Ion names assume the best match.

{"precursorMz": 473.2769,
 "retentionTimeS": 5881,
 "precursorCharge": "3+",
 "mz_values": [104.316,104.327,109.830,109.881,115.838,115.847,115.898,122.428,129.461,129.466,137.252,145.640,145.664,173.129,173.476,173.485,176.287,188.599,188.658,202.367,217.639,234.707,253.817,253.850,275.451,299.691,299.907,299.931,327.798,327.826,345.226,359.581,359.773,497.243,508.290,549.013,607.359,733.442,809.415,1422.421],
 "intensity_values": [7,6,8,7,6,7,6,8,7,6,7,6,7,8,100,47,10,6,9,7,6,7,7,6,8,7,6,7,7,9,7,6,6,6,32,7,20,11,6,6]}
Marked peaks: y3 = 345.226, y4 = 508.290, y5 = 607.359
Top hit: AIQNALSLVYGLR
Confidence in the match: high
PTMs: none
Error: -0.0 ppm
Backbone bonds with an ion: 3 of 12
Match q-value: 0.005
Measured neutral mass: 1416.809 Da
Order not shown by the fragments: A1-L8, G11-R13

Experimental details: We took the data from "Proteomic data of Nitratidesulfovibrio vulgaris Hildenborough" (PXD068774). The sample under study is from Nitratidesulfovibrio vulgaris str. Hildenborough. Recorded for this sample: strain: Hildenborough DSM 644; material: whole cell pellet; treatment: no sulfamethoxazole; dose: 0 µM; medium: hydrogen, acetate, sulfate; time: day 31, late stationary phase; extract: tryptic digest of crude extract. The sample was digested using trypsin. Precursors were fragmented using HCD; instrument: Orbitrap Fusion.